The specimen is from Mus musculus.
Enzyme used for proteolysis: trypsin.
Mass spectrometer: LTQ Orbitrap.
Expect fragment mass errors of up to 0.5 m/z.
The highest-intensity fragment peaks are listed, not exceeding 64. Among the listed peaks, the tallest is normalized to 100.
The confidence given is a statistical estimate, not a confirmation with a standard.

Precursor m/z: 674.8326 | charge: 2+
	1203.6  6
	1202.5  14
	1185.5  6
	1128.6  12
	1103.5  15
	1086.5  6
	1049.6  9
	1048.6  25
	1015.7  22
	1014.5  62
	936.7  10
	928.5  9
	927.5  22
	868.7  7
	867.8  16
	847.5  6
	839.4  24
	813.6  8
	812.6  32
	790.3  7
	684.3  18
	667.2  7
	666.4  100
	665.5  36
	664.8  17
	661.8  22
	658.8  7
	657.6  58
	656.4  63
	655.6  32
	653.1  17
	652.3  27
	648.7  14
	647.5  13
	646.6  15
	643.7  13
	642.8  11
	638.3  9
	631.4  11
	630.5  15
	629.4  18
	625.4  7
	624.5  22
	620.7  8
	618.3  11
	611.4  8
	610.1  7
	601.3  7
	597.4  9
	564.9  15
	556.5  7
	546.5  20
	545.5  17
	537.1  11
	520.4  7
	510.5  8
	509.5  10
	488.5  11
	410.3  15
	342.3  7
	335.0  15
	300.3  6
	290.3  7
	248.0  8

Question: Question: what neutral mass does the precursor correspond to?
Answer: It comes to 1347.651 Da, via (m/z − 1.00728) × 2.

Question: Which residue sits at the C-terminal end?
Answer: Lysine, K.

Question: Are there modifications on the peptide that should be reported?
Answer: Yes, it is modified: carbamidomethylation on the N-terminus.

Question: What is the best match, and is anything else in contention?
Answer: (cam)-YNSDKSSTYVK (0.90)

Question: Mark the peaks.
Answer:
y5-H2O(2+)	290.3
b2	335.0
b4	537.1
y10(2+)	564.9
y5	597.4
prec-H2O(2+)	665.5
y6	684.3
y7	812.6
y7 13C	813.6
b7	839.4
y8	927.5
y8 13C	928.5
y9	1014.5
b9-NH3	1086.5
b9	1103.5
y10	1128.6
b10-NH3	1185.5
b10	1202.5
b10 13C	1203.6

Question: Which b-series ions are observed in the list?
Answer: b2, b4, b7, b9 and b10.

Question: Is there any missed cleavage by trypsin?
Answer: 1 left uncut: after K5.